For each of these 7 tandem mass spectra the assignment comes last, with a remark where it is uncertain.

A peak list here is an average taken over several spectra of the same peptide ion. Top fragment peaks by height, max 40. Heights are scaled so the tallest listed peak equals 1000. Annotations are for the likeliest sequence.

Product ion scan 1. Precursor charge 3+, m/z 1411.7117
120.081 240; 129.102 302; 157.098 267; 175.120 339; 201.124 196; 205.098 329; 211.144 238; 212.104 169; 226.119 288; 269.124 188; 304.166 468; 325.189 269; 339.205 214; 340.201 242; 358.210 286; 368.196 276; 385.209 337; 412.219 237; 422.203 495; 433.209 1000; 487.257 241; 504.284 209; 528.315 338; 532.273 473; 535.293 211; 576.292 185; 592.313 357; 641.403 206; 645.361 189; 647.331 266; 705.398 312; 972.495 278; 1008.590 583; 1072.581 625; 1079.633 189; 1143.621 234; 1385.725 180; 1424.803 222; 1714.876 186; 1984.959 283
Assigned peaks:
  422.203 y3 +M(ox)QK
  535.293 y4 +I
  592.313 y5 +G
  705.398 y6 +L
  1072.581 y10
  1143.621 y11 +A
  205.098 b2 +FG
  304.166 b3 +V
  433.209 b4 +E
  532.273 b5 +V
  645.361 b6 +I
  129.102 y1-18
  358.210 y3-64
  528.315 y5-64
  641.403 y6-64
  1008.590 y10-64
  1079.633 y11-64
  504.284 a5
  157.098 int. GV
  211.144 int. PL
  212.104 int. PN
  226.119 int. APG
  269.124 int. PGN
  325.189 int. VAPG
  368.196 int. PGNV
  385.209 int. GVEV
  412.219 int. TNVP
  576.292 int. PNVHQ
  647.331 int. PNVHQA
  120.081 imm(F)
Hits:
* FGVEVIAETNVPLDPNVHQAIAMVESDDVAPGNVLGIM(ox)QK - very likely
Modified residues: oxidation on M38 | From protein: Protein GrpE (grpE, P09372) | Position in protein: 137-176

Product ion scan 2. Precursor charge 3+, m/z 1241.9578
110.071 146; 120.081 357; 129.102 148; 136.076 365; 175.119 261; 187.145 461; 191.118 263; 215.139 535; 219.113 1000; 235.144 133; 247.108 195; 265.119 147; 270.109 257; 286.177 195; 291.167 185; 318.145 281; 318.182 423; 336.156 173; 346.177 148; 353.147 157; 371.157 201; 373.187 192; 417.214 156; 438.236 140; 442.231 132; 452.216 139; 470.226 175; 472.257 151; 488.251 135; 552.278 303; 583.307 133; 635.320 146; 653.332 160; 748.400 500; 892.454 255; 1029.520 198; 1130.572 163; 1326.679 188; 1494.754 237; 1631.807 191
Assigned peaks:
  291.167 y3 +SGK
  438.236 y4 +F
  552.278 y5 +N
  748.400 y7 +PV
  892.454 y9 +GS
  1029.520 y10 +H
  1130.572 y11 +T
  1494.754 y15
  1631.807 y16 +H
  219.113 b2 +FA
  318.182 b3 +V
  653.332 b6 +YTA
  129.102 y1-18
  635.320 b6-18
  191.118 a2
  187.145 int. LT-28
  215.139 int. LT
  247.108 int. YT-18
  265.119 int. YT
  270.109 int. PGD
  286.177 int. TAL
  318.145 int. LGM(ox)
  336.156 int. YTA
  371.157 int. PGDT
  417.214 int. VLGM(ox)
  470.226 int. PGDTV
  583.307 int. PGDTVL
  110.071 imm(H)
  120.081 imm(F)
  136.076 imm(Y)
Hits:
* FAVYTALLEPGDTVLGM(ox)NLAHGGHLTHGSPVNFSGK - very likely
Modified residues: oxidation on M17 | From protein: Serine hydroxymethyltransferase (glyA, P0A825) | Position in protein: 103-138

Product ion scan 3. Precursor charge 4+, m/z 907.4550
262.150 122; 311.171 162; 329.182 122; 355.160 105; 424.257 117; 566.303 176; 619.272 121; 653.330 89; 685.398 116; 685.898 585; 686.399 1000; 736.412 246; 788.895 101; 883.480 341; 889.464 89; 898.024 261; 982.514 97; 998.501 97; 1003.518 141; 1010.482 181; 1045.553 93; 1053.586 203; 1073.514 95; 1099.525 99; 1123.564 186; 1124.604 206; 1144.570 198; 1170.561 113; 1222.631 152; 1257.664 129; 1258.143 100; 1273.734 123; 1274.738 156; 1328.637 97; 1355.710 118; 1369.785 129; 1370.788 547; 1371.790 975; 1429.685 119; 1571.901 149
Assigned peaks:
  566.303 y5
  736.412 y7 +GI
  883.480 y8 +F
  1053.586 y10 +GI
  1355.710 y26(2+)
  1003.518 y29(3+) +PSN
  619.272 b6
  311.171 int. NPV
Hits:
* FAGDDLPSNPVAC(cam)ALAIADKM(ox)DTLAGIFGIGQHPK - toss-up

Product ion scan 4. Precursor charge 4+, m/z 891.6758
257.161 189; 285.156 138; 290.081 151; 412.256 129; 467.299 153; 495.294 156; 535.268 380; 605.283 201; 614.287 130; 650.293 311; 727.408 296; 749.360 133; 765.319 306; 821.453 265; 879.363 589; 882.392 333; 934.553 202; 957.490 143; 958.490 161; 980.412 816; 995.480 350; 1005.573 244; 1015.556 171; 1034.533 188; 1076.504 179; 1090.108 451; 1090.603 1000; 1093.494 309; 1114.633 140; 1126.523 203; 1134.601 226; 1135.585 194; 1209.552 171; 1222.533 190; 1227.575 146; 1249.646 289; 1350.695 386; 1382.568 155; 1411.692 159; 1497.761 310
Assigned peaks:
  535.268 y5
  650.293 y6 +D
  765.319 y7 +D
  882.392 b9
  995.480 b10 +L
  1126.523 b11 +M
  1227.575 b12 +T
  614.287 b12(2+)
  1411.692 b14 +LA
  1034.533 b21(2+)
  749.360 b8-18
  1209.552 b12-18
  605.283 b12-18(2+)
Hits:
* GGHTEATIDLMTLAGFKPAGVLC(cam)ELTN(deam)DDGTMAR - very likely
Modified residues: carbamidomethylation on C23 and deamidation on N27 | From protein: 3,4-dihydroxy-2-butanone 4-phosphate synthase (ribB, P0A7J0) | Position in protein: 151-184

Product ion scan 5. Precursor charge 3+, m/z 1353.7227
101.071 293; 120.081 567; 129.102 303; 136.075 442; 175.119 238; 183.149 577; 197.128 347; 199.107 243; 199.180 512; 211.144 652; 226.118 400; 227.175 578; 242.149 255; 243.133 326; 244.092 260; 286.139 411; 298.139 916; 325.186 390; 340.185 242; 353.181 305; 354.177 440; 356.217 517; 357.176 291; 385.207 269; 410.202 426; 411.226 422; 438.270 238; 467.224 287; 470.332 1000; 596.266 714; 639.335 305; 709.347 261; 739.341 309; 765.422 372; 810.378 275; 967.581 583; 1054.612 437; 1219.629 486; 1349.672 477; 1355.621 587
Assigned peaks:
  470.332 y4
  967.581 y9
  1054.612 y10 +S
  639.335 b6
  129.102 y1-18
  101.071 imm(Q)
  120.081 imm(F)
Hits:
* EVPEAIVGAGTVLN(deam)PQQLAEVTEAGAQFAISPGLTEPLLK - toss-up

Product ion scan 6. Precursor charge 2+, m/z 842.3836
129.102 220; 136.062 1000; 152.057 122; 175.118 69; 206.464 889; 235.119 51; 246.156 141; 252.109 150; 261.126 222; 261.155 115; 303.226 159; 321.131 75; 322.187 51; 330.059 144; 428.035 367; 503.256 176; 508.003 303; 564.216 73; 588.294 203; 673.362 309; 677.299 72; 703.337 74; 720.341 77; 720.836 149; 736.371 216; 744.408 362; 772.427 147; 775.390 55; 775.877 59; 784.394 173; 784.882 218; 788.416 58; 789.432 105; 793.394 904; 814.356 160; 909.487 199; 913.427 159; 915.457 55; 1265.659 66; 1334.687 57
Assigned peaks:
  261.155 y2 +NK
  503.256 y5 +GNA
  673.362 y7 +GL
  772.427 y8 +V
  909.487 y9 +H
  1265.659 y13
  129.102 y1-18
  1334.687 y14-18
  793.394 prec-98(2+)
Hits:
* GGH(ph)SGGEIHVGLGNANK - very likely
Modified residues: phosphorylation on H3 | From protein: Cytosol non-specific dipeptidase (pepD, P15288) | Position in protein: 213-229

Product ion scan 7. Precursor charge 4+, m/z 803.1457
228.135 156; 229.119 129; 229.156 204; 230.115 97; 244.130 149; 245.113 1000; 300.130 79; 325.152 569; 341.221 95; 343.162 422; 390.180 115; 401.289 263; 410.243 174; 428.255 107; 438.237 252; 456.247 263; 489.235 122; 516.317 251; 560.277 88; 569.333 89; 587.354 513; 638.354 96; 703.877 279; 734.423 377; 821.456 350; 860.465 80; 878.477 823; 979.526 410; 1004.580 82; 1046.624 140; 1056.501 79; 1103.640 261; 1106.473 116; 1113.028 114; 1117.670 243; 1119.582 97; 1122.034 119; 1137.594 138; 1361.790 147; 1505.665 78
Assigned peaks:
  401.289 y3 +LLR
  516.317 y4 +D
  587.354 y5 +A
  734.423 y6 +F
  821.456 y7 +S
  878.477 y8 +G
  979.526 y9 +T
  1137.594 y11 +GT
  1122.034 y20(2+)
  229.119 b2 +EV
  343.162 b3 +N
  456.247 b4 +L
  569.333 b5 +L
  860.465 y8-18
  1119.582 y11-18
  1113.028 y20-18(2+)
  325.152 b3-18
  438.237 b4-18
  1056.501 b19-18(2+)
  428.255 a4
  228.135 int. NL
  300.130 int. GQN
  341.221 int. NLL
Hits:
* EVNLLGQNVNAWRGENYDGTTGSFADLLR - very likely
Modified residues: none | From protein: tRNA-2-methylthio-N(6)-dimethylallyladenosine synthase (miaB, P0AEI1) | Position in protein: 195-223

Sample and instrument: The sample material stems from Escherichia coli. Which fragmentation method? HCD.